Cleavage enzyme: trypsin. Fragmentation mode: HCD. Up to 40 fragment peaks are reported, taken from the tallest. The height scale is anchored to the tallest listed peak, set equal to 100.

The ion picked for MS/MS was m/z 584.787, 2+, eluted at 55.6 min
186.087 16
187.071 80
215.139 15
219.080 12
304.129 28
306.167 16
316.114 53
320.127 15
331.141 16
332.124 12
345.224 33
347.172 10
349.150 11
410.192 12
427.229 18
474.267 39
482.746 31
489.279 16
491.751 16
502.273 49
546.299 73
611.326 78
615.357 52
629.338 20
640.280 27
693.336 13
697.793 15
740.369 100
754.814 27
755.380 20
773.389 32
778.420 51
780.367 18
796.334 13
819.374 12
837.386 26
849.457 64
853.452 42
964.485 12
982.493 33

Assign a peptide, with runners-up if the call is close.
GEEIEHEGIR
Confidence: high, 90%

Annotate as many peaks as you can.
187.071: b2
306.167: y5^2+
316.114: b3
345.224: y3
427.229: y7^2+
474.267: y4
482.746: y8-H2O^2+
491.751: y8^2+
611.326: y5
740.369: y6
853.452: y7
964.485: y8-H2O
982.493: y8

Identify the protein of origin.
tRNA modification GTPase MnmE (mnmE, Q8KAS1), residues 292 to 301.

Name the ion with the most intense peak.
Peak at m/z 740.369, assigned y6: the last 6 residues (EHEGIR), charge 1+.

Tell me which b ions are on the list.
b2 and b3.

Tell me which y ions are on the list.
y3, y4, y5, y6, y7 and y8.